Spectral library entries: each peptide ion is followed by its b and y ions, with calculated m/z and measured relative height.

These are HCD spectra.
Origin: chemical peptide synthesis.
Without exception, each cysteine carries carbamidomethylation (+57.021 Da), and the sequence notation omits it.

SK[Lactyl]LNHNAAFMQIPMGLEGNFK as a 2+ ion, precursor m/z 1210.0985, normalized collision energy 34
- 147.113	19 y_1+
- 288.155	19 b_2+
- 294.181	15 y_2+
- 465.246	25 y_4+
- 764.394	19 y_7+
- 766.384	26 b_6+
- 837.421	22 b_7+
- 895.434	10 y_8+
- 908.458	14 b_8+
- 992.487	100 y_9+
- 1055.527	11 b_9+
- 1105.571	10 y_10+
- 1186.567	11 b_10+
- 1314.626	31 b_11+
- 1427.710	16 b_12+

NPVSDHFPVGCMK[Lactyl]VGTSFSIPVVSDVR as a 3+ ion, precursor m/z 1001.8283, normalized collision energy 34
- 175.119	65 y_1+
- 212.103	83 b_2+
- 274.187	56 y_2+
- 311.171	35 b_3+
- 399.182	23 b_7++
- 771.436	100 y_7+
- 797.358	35 b_7+
- 971.552	37 y_9+
- 993.479	50 b_9+
- 1118.620	20 y_10+
- 1205.652	21 y_11+
- 1363.722	36 y_13+
- 1462.790	23 y_14+

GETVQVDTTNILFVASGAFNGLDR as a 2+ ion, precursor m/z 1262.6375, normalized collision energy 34
- 175.119	44 y_1+
- 187.071	17 b_2+
- 288.119	32 b_3+
- 290.146	8 y_2+
- 387.187	12 b_4+
- 460.251	9 y_4+
- 515.246	9 b_5+
- 574.294	12 y_5+
- 614.314	10 b_6+
- 721.363	14 y_6+
- 792.400	10 y_7+
- 849.421	23 y_8+
- 936.453	46 y_9+
- 1007.490	100 y_10+
- 1106.559	53 y_11+
- 1158.564	6 b_11+
- 1253.627	69 y_12+
- 1366.711	78 y_13+
- 1479.795	17 y_14+
- 1593.838	25 y_15+
- 1694.886	13 y_16+
- 1795.934	16 y_17+
- 1910.961	25 y_18+

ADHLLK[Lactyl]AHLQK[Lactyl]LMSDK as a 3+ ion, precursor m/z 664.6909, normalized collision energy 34
- 147.113	52 y_1+
- 187.071	6 b_2+
- 262.140	28 y_2+
- 324.130	100 b_3+
- 349.172	49 y_3+
- 411.229	6 b_7++
- 437.214	39 b_4+
- 479.759	23 b_8++
- 480.212	26 y_4+
- 536.301	7 b_9++
- 550.298	18 b_5+
- 586.311	19 y_9++
- 593.296	31 y_5+
- 600.330	15 b_10++
- 621.829	6 y_10++
- 700.388	52 b_11++
- 721.887	37 y_11++
- 750.414	17 b_6+
- 756.930	12 b_12++
- 778.429	73 y_12++
- 793.412	24 y_6+
- 821.452	15 b_7+
- 822.451	6 b_13++
- 834.971	57 y_13++
- 921.471	27 y_7+
- 923.480	5 b_15++
- 958.510	6 b_8+
- 1034.555	41 y_8+
- 1071.595	7 b_9+
- 1171.614	20 y_9+
- 1199.653	7 b_10+
- 1242.651	19 y_10+
- 1442.767	5 y_11+

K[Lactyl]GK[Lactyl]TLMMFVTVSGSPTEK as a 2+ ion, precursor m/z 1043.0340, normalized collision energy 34
- 147.113	21 y_1+
- 258.145	29 b_2+
- 276.155	15 y_2+
- 458.261	100 b_3+
- 474.256	80 y_4+
- 559.309	13 b_4+
- 561.288	23 y_5+
- 618.309	39 y_6+
- 672.393	15 b_5+
- 705.341	60 y_7+
- 804.410	35 y_8+
- 905.457	45 y_9+
- 905.460	45 b_16++
- 1004.526	16 y_10+
- 1151.594	33 y_11+
- 1282.635	40 y_12+
- 1413.675	27 y_13+
- 1526.759	19 y_14+
- 1627.807	13 y_15+

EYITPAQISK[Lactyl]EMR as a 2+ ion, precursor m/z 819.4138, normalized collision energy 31
- 175.119	52 y_1+
- 293.113	100 b_2+
- 306.159	9 y_2+
- 406.197	23 b_3+
- 435.202	2 y_3+
- 507.245	9 b_4+
- 517.769	7 y_8++
- 566.295	34 y_9++
- 602.316	3 b_10++
- 604.298	2 b_5+
- 616.819	16 y_10++
- 635.318	11 y_4+
- 722.350	26 y_5+
- 835.434	19 y_6+
- 916.477	2 b_8+
- 963.493	19 y_7+
- 1034.530	6 y_8+
- 1131.583	87 y_9+
- 1232.630	21 y_10+
- 1332.668	1 b_11+

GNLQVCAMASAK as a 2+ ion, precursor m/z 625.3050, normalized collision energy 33
- 147.113	85 y_1+
- 172.072	100 b_2+
- 218.150	14 y_2+
- 285.156	47 b_3+
- 837.396	82 y_8+
- 965.454	69 y_9+
- 1078.538	96 y_10+
- 1103.497	20 b_11+

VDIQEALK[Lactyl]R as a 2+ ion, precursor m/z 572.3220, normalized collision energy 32
- 175.119	29 y_1+
- 328.187	1 b_3+
- 375.235	15 y_2+
- 456.245	22 b_4+
- 488.319	20 y_3+
- 559.356	35 y_4+
- 585.288	4 b_5+
- 656.325	5 b_6+
- 688.399	100 y_5+
- 769.409	4 b_7+

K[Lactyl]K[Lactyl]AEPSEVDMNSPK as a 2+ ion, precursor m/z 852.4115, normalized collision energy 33
- 147.113	8 y_1+
- 244.166	24 y_2+
- 331.198	9 y_3+
- 401.239	52 b_2+
- 445.241	11 y_4+
- 472.277	43 b_3+
- 576.281	14 y_5+
- 601.319	20 b_4+
- 691.308	13 y_6+
- 790.376	10 y_7+
- 1103.504	100 y_10+
- 1232.546	19 y_11+
- 1303.583	61 y_12+
- 1503.700	8 y_13+

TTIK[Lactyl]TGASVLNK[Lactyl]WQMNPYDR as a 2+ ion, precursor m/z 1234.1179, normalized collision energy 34
- 175.119	59 y_1+
- 203.103	20 b_2+
- 290.146	9 y_2+
- 316.187	3 b_3+
- 453.209	4 y_3+
- 516.303	16 b_4+
- 550.262	100 y_4+
- 617.350	6 b_5+
- 664.305	43 y_5+
- 745.409	4 b_7+
- 795.345	40 y_6+
- 923.404	43 y_7+
- 1109.483	55 y_8+
- 1309.599	27 y_9+
- 1358.753	5 b_12+
- 1423.642	54 y_10+
- 1536.726	50 y_11+
- 1635.795	15 y_12+
- 1722.827	31 y_13+
- 1793.864	10 y_14+
- 1850.885	26 y_15+
- 1951.933	27 y_16+

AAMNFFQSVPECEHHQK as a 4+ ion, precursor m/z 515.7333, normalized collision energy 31
- 138.089	2 y_2++
- 143.081	14 b_2+
- 147.113	32 y_1+
- 274.122	6 b_3+
- 275.148	1 y_4++
- 275.171	7 y_2+
- 355.491	2 y_8+++
- 388.165	9 b_4+
- 412.230	12 y_3+
- 419.685	3 y_6++
- 460.210	2 y_11+++
- 484.206	5 y_7++
- 532.733	100 y_8++
- 535.233	21 b_5+
- 582.267	7 y_9++
- 682.302	9 b_6+
- 689.812	3 y_11++
- 810.360	1 b_7+
- 838.362	1 y_6+
- 967.405	8 y_7+
- 996.461	1 b_9+
- 1064.458	16 y_8+
- 1163.526	7 y_9+
- 1250.558	2 y_10+
- 1378.617	3 y_11+

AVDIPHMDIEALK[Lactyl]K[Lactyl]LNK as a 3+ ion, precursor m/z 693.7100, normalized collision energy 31
- 147.113	39 y_1+
- 171.113	100 b_2+
- 261.156	74 y_2+
- 286.140	38 b_3+
- 374.240	34 y_3+
- 387.740	6 y_5++
- 399.224	15 b_4+
- 444.282	21 y_6++
- 561.268	9 b_10++
- 574.356	35 y_4+
- 600.864	96 y_9++
- 658.377	38 y_10++
- 774.472	86 y_5+
- 792.427	16 y_12++
- 840.953	76 y_13++
- 879.403	13 b_8+
- 887.556	33 y_6+
- 897.495	27 y_14++
- 909.987	6 b_15++
- 955.009	9 y_15++
- 958.593	24 y_7+
- 992.487	26 b_9+
- 1004.543	2 y_16++
- 1087.636	12 y_8+
- 1121.530	14 b_10+
- 1192.567	21 b_11+
- 1200.720	6 y_9+
- 1305.651	11 b_12+
- 1315.747	10 y_10+
- 1446.787	10 y_11+
- 1583.846	4 y_12+
- 1680.899	3 y_13+